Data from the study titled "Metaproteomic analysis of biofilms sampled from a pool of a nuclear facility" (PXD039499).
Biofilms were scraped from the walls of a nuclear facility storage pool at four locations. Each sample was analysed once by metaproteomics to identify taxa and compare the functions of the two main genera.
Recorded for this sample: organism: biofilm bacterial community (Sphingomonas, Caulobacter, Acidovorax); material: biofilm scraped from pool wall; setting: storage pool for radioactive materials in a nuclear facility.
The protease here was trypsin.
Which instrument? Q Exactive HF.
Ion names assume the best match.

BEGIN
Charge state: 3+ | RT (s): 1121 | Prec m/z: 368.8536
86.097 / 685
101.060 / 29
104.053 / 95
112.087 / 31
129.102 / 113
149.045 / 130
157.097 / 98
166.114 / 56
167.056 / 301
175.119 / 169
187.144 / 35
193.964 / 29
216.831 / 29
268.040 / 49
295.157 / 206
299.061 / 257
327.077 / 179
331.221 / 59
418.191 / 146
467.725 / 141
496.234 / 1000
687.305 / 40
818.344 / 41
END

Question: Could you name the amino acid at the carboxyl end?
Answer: Arginine (R)

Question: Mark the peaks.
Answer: 175.119 [y1 +R]; 331.221 [y2 +R]; 166.114 [y2 2+]; 295.157 [y4 2+ +EE]; 418.191 [y6 2+ +MD]; 467.725 [y7 2+ +V]; 496.234 [y8 2+ +G]; 687.305 [y5-NH3]; 818.344 [y6-NH3]; 129.102 [internal-GV-CO]; 157.097 [internal-GV]; 86.097 [immonium L/I]; 104.053 [immonium M]; 112.087 [immonium R-NH3]

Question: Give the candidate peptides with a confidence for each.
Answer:
1. IGVMDEERR - very strong, 99%

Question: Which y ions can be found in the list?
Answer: y1, y2, y4, y6, y7 and y8.

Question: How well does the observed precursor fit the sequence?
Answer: Expected m/z 368.8537; deviation -0.3 ppm.

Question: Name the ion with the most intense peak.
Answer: The annotation at m/z 496.234 is y8 2+, which stands for the last 8 residues (GVMDEERR), charge 2+.

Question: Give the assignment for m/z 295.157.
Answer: m/z 295.157 is y4 2+: the last 4 residues (EERR), charge 2+.